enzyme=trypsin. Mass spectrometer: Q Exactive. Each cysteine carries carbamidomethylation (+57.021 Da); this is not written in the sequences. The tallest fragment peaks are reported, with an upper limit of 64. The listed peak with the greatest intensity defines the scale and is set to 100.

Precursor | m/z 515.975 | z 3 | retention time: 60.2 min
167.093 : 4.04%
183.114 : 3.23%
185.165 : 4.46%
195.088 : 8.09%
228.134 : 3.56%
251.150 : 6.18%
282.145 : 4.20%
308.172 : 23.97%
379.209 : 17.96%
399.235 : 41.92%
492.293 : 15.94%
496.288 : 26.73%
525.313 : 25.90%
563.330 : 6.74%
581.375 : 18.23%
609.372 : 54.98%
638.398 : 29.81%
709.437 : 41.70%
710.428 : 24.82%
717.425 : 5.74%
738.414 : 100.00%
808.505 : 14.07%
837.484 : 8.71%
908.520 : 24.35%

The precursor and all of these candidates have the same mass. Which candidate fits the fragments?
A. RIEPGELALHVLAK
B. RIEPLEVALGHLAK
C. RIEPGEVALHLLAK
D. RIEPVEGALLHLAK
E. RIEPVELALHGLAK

Pick B, RIEPLEVALGHLAK.

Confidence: 0.99
Peaks accounted for: 525.313 y5, 638.398 y6, 709.437 y7, 808.505 y8, 399.235 b3, 496.288 b4, 609.372 b5, 738.414 b6, 837.484 b7, 908.520 b8, 581.375 a5, 167.093 GH-28 internal, 195.088 GH internal, 251.150 HL internal, 308.172 LGH internal, 379.209 ALGH internal